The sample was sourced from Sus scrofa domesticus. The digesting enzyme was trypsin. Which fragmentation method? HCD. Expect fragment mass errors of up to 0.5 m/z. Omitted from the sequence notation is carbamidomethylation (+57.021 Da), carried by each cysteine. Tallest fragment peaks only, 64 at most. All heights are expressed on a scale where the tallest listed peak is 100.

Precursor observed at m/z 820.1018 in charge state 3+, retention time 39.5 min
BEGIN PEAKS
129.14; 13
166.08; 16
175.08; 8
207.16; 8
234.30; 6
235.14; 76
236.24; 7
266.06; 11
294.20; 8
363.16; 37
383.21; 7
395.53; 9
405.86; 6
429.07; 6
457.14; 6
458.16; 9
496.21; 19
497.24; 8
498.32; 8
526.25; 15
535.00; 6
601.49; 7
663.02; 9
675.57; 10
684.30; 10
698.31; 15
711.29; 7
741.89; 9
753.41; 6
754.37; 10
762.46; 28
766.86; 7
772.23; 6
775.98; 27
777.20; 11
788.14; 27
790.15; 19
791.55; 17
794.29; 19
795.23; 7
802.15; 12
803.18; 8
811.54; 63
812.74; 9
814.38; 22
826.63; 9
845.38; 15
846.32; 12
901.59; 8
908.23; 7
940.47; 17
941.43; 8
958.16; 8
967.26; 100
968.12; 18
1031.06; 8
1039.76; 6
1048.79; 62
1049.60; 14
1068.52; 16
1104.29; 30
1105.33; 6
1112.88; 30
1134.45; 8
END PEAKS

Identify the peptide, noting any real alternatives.
PHQYPALTPEQKKELSDIAHR 99%

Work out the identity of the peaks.
  175.08 y1
  383.21 y3
  496.21 y4
  698.31 y6
  811.54 y7
  940.47 y8
  1068.52 y9
  535.00 y9 2+
  663.02 y11 2+
  775.98 y13 2+
  826.63 y14 2+
  967.26 y17 2+
  1048.79 y18 2+
  1112.88 y19 2+
  235.14 b2
  363.16 b3
  526.25 b4
  1134.45 b10
  294.20 y2-H2O
  766.86 y13-H2O 2+
  958.16 y17-H2O 2+
  207.16 a2
  814.38 parent-H2O 3+
  497.24 y4 isotope
  812.74 y7 isotope
  941.43 y8 isotope

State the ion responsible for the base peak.
You are looking at y17 2+ at m/z 967.26, which corresponds to the last 17 residues (PALTPEQKKELSDIAHR), charge 2+.

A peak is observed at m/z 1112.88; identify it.
m/z 1112.88 is y19 2+: the last 19 residues (QYPALTPEQKKELSDIAHR), charge 2+.

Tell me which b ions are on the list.
b2, b3, b4 and b10.